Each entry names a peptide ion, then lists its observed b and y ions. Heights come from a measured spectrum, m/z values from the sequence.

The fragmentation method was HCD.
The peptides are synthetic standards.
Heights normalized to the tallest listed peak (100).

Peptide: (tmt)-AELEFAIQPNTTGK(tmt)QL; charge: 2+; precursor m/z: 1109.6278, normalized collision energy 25
1789.0057:1 y14;
1675.9216:2 y13;
1546.8790:6 y12;
1544.8158:1 b12;
1443.7681:1 b11;
1399.8107:9 y11;
1342.7205:1 b10;
1328.7736:13 y10;
1215.6895:28 y9;
1131.6248:68 b8;
1087.6309:100 y8;
1044.0804:22 b15(2+);
1003.5662:44 b7;
990.5781:3 y7;
980.0512:17 b14(2+);
890.4821:28 b6;
876.5352:5 y6;
819.4450:20 b5;
775.4875:5 y5;
674.4398:8 y4;
672.3766:22 b4;
617.4184:2 y3;
544.3191:2 y8(2+);
543.3340:12 b3;
430.2499:12 b2;
301.2073:5 b1

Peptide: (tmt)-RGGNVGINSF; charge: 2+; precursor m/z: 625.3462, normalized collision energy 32
1084.6061:4 b9;
997.5740:21 b8;
883.5311:36 b7;
770.4471:35 b6;
713.4256:7 b5;
614.3572:5 b4;
542.8067:48 b9(2+);
499.2906:100 b8(2+);
442.2692:24 b7(2+);
385.7272:29 b6(2+);
367.1612:8 y3;
357.2164:7 b5(2+);
253.1183:22 y2;
166.0863:15 y1

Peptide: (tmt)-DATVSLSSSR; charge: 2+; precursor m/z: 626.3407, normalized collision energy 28
1077.5625:21 b9;
990.5305:17 b8;
907.4843:75 y9;
903.4985:30 b7;
836.4472:30 y8;
816.4664:39 b6;
735.3995:17 y7;
703.3824:47 b5;
636.3311:31 y6;
616.3503:45 b4;
549.2991:11 y5;
517.2819:31 b3;
436.2150:14 y4;
416.2343:36 b2;
349.1830:8 y3;
345.1971:100 b1;
262.1510:9 y2;
175.1190:67 y1

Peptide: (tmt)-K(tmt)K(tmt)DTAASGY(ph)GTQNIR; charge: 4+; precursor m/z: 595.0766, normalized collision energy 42
1075.4568:14 y9;
988.4248:12 y8;
931.4033:9 y7;
873.9734:6 b10(2+);
735.0624:10 b14(3+);
723.9478:38 b8(2+);
695.4371:14 b7(2+);
688.3737:51 y6;
651.9211:21 b6(2+);
631.3522:25 y5;
616.6672:8 b11(3+);
616.4025:34 b5(2+);
582.9847:13 b10(3+);
580.8840:16 b4(2+);
563.9775:15 b9(3+);
530.3045:16 y4;
482.9676:30 b8(3+);
463.9605:28 b7(3+);
434.9498:28 b6(3+);
411.2708:43 b5(3+);
402.2459:26 y3;
387.5917:29 b4(3+);
353.9092:100 b3(3+);
288.2030:23 y2;
175.1190:76 y1

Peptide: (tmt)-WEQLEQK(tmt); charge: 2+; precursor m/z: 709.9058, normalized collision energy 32
1043.5359:28 b6;
1003.5621:81 y6;
915.4774:77 b5;
874.5195:54 y5;
786.4348:39 b4;
746.4610:61 y4;
673.3507:68 b3;
633.3769:67 y3;
545.2921:100 b2;
504.3343:98 y2;
416.2495:91 b1;
376.2757:76 y1

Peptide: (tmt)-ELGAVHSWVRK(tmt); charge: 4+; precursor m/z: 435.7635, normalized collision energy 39
904.5566:3 y5;
699.4238:18 b5;
691.4169:2 y10(2+);
634.8749:7 y9(2+);
631.4453:1 y3;
606.3641:4 y8(2+);
600.3555:89 b4;
570.8456:13 y7(2+);
529.3184:100 b3;
521.3114:82 y6(2+);
472.2969:24 b2;
462.2610:5 b7(2+);
455.5927:2 b10(3+);
452.7820:90 y5(2+);
423.5857:1 y9(3+);
418.7450:3 b6(2+);
409.2659:12 y4(2+);
380.8995:2 y7(3+);
376.2757:22 y1;
359.2128:43 b1;
347.8767:26 y6(3+);
316.2263:3 y3(2+);
266.6920:1 y2(2+)

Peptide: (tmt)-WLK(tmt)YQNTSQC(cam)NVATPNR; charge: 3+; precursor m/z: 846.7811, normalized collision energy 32
1652.7445:22 y14;
1489.6813:14 y13;
1479.8361:4 b8;
1361.6227:25 y12;
1291.7563:8 b6;
1247.5797:22 y11;
1182.6122:16 b16(2+);
1177.7134:9 b5;
1146.5320:50 y10;
1125.5907:7 b15(2+);
1062.0469:13 y16(2+);
1059.5000:25 y9;
1049.6548:9 b4;
1026.5405:6 b13(2+);
1005.5049:13 y15(2+);
991.0219:10 b12(2+);
941.4877:43 b11(2+);
931.4414:42 y8;
886.5915:21 b3;
884.4662:19 b10(2+);
804.4509:30 b9(2+);
771.4108:36 y7;
740.4216:31 b8(2+);
696.9056:34 b7(2+);
657.3679:27 y6;
646.3818:56 b6(2+);
589.3604:53 b5(2+);
558.2994:60 y5;
529.3336:56 b2;
525.3311:32 b4(2+);
487.2623:34 y4;
443.7994:60 b3(2+);
416.2495:100 b1;
386.2146:91 y3;
289.1619:7 y2;
175.1190:86 y1

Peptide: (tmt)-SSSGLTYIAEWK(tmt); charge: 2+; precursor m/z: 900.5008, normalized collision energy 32
1483.7994:12 y11;
1424.7260:11 b11;
1396.7673:13 y10;
1309.7354:11 y9;
1252.7139:6 y8;
1238.6466:44 b10;
1139.6299:28 y7;
1109.6040:28 b9;
1038.5822:71 y6;
925.4828:45 b7;
875.5188:32 y5;
762.4348:100 y4;
691.3976:32 y3;
661.3718:39 b5;
562.3550:82 y2;
548.2878:20 b4;
519.7947:3 y6(2+);
491.2663:18 b3;
404.2343:19 b2;
376.2757:59 y1;
317.2022:23 b1

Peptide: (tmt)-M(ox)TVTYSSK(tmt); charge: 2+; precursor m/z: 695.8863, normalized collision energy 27
1014.5669:62 y7;
928.4647:12 b6;
913.5192:50 y6;
841.4327:25 b5;
814.4508:100 y5;
713.4031:50 y4;
678.3694:38 b4;
577.3217:62 b3;
550.3398:38 y3;
478.2533:25 b2;
463.3078:25 y2;
377.2056:75 b1;
376.2757:25 y1

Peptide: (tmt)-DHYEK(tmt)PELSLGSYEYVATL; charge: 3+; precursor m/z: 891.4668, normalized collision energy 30
1220.6255:6 b17(2+);
1185.1069:11 b16(2+);
1135.5728:43 b15(2+);
1131.6199:4 b5;
1054.0410:100 b14(2+);
989.5198:18 b13(2+);
907.9881:32 b12(2+);
864.4720:21 b11(2+);
835.9614:23 b10(2+);
779.4193:19 b9(2+);
774.3620:4 b4;
735.9033:16 b8(2+);
679.3613:13 b7(2+);
645.3194:3 b3;
566.3184:21 y5;
482.2561:5 b2;
387.6846:2 b4(2+);
345.1971:15 b1;
304.1867:3 y3;
233.1496:29 y2;
132.1019:5 y1

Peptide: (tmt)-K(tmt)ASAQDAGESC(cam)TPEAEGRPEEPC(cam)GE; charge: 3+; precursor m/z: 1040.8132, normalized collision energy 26
1664.8314:3 b12;
1557.6486:4 y14;
1456.6010:31 y13;
1330.1371:33 b21(2+);
1316.7211:9 b9;
1230.5055:8 y11;
1159.4684:10 y10;
1152.5681:24 b18(2+);
1130.6570:4 b7;
1046.0068:26 b16(2+);
1031.4098:7 y19(2+);
1030.4258:19 y9;
981.4856:15 b15(2+);
945.9670:22 b14(2+);
944.5930:4 b5;
902.8593:6 y16(2+);
832.9193:100 b12(2+);
817.3033:19 y7;
782.3955:29 b11(2+);
779.3279:8 y14(2+);
728.8041:30 y13(2+);
702.3802:15 b10(2+);
658.8641:39 b9(2+);
594.3429:3 b8(2+);
591.2079:3 y5;
565.8322:11 b7(2+);
530.3136:53 b6(2+);
472.8001:4 b5(2+);
462.1653:44 y4

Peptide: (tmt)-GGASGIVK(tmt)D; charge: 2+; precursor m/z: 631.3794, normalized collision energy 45
975.5672:4 y8;
847.5087:8 y6;
771.4562:36 b7;
760.4766:11 y5;
703.4551:6 y4;
672.3878:75 b6;
590.3711:24 y3;
559.3038:100 b5;
502.2823:35 b4;
491.3027:30 y2;
415.2502:27 b3;
344.2131:26 b2;
287.1917:19 b1;
134.0448:6 y1

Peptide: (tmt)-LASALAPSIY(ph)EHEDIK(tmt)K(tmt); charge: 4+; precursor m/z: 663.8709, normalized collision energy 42
1227.7461:1 y6;
1090.6873:2 y5;
961.6447:4 y4;
948.9973:3 y11(2+);
940.5665:3 b8;
900.4709:6 y10(2+);
856.9549:3 y9(2+);
846.6177:5 y3;
800.4128:10 y8(2+);
756.4817:32 b6;
733.5336:4 y2;
685.4446:57 b5;
678.8980:13 y7(2+);
633.0006:7 y11(3+);
614.3767:29 y6(2+);
600.6497:6 y10(3+);
572.3605:100 b4;
571.6390:4 y9(3+);
545.8472:22 y5(2+);
533.9443:8 y8(3+);
501.3234:34 b3;
481.3260:14 y4(2+);
423.8125:21 y3(2+);
414.2914:14 b2;
409.9202:7 y6(3+);
376.2757:18 y1;
367.2704:5 y2(2+);
343.2543:14 b1